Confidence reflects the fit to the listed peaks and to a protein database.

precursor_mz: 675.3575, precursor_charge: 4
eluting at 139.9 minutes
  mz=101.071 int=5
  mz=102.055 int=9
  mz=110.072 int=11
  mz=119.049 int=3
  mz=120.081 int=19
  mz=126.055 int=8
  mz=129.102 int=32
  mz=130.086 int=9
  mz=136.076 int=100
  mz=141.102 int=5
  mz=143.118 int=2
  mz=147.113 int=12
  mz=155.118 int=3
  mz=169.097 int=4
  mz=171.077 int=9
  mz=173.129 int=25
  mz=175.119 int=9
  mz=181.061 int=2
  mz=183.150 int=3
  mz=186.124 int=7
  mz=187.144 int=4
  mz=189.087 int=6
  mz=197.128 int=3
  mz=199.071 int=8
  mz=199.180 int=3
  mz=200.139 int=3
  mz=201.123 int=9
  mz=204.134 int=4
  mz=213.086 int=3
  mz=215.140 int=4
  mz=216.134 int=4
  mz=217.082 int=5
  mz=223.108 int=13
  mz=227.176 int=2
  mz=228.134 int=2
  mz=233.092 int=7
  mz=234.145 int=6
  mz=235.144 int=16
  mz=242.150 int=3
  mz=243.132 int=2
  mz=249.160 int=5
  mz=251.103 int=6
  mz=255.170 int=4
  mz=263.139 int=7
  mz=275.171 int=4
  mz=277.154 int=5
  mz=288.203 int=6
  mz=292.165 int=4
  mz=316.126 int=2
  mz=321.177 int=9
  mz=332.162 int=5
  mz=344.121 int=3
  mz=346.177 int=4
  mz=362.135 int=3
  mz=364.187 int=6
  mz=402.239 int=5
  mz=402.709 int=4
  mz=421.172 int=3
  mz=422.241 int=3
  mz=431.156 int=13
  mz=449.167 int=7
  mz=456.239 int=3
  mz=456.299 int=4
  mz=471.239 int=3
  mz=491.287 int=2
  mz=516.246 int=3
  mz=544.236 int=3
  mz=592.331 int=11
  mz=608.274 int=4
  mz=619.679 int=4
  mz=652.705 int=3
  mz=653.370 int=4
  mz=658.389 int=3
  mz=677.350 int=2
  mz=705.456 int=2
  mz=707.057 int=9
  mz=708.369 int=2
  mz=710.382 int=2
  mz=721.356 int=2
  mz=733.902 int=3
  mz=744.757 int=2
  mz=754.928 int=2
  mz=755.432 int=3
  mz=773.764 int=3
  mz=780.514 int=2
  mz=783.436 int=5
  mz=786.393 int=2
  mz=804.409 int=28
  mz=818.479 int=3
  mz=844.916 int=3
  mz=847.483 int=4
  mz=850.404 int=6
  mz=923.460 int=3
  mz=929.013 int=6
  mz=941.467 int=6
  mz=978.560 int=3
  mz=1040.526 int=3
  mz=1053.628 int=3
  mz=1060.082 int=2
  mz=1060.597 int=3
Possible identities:
1. ESYSIYIYK[Carbamyl]VLKQVHPDTGISSK (0.80)
2. ESYSIYIYKVLK[Carbamyl]QVHPDTGISSK (0.20)
Source protein: Histone H2B type 1-A (H2BC1, Q96A08)
Assigned peaks (best match): y1 147.113 | y2 234.145 | y3 321.177 | y5 491.287 | y6 592.331 | y8 804.409 | y8^2 402.709 | y9 941.467 | y9^2 471.239 | y14^2 754.928 | y17^2 978.560 | y17^3 652.705 | y18^2 1060.082 | y18^3 707.057 | y19^3 744.757 | y20^3 773.764 | b2 217.082 | y1-18 129.102 | y1-17 130.086 | y2-18 216.134 | y8-18 786.393 | y9-18 923.460 | b2-18 199.071 | b3-18 362.135 | b4-18 449.167 | a1 102.055 | a2 189.087 | internal-SI-28 173.129 | internal-QV-28 200.139 | internal-SI 201.123 | internal-PD 213.086 | internal-SY-28 223.108 | internal-QV 228.134 | internal-SY-18 233.092 | internal-IY-28 249.160 | internal-SY 251.103 | internal-IY 277.154 | internal-YSI-18 346.177 | internal-YSI 364.187 | imm Q 101.071 | imm H 110.072 | imm Y 136.076 | y14^2 13C 755.432

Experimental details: organism=Homo sapiens. Protease: trypsin. Note that fragmentation was by HCD.